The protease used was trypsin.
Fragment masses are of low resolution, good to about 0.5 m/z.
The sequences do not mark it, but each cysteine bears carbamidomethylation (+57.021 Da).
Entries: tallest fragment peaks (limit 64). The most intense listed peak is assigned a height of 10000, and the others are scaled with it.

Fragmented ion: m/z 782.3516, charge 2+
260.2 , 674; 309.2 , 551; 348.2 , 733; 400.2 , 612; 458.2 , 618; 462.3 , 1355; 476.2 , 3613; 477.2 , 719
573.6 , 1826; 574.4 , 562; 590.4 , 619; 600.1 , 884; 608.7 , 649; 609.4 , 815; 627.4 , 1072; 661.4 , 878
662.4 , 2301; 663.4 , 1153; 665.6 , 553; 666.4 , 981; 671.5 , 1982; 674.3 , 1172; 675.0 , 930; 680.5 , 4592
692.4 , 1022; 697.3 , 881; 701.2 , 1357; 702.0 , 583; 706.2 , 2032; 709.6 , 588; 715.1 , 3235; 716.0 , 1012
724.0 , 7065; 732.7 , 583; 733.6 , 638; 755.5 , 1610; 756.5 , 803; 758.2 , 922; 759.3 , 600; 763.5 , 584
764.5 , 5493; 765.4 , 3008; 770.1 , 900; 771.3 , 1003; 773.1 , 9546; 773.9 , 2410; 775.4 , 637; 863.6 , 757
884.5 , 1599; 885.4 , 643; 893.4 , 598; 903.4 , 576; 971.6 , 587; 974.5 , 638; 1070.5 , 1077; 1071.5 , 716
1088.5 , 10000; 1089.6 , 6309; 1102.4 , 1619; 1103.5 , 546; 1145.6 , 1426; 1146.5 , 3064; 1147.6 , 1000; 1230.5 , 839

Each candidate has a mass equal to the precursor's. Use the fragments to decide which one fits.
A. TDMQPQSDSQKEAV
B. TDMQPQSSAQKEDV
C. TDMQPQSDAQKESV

Option C, TDMQPQSDAQKESV.

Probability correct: 0.99
Ion assignments:
m/z 348.2: b3
m/z 458.2: b4-H2O
m/z 462.3: y4
m/z 476.2: b4
m/z 477.2: b4 isotope
m/z 590.4: y5
m/z 608.7: y11^2+
m/z 661.4: y6
m/z 674.3: y12^2+
m/z 680.5: b12^2+
m/z 701.2: b6
m/z 702.0: b6 isotope
m/z 724.0: b13^2+
m/z 771.3: b7-NH3
m/z 773.1: precursor-H2O^2+
m/z 903.4: b8
m/z 1070.5: y10-H2O
m/z 1088.5: y10
m/z 1089.6: y10 isotope
m/z 1102.4: b10
m/z 1103.5: b10 isotope
m/z 1230.5: b11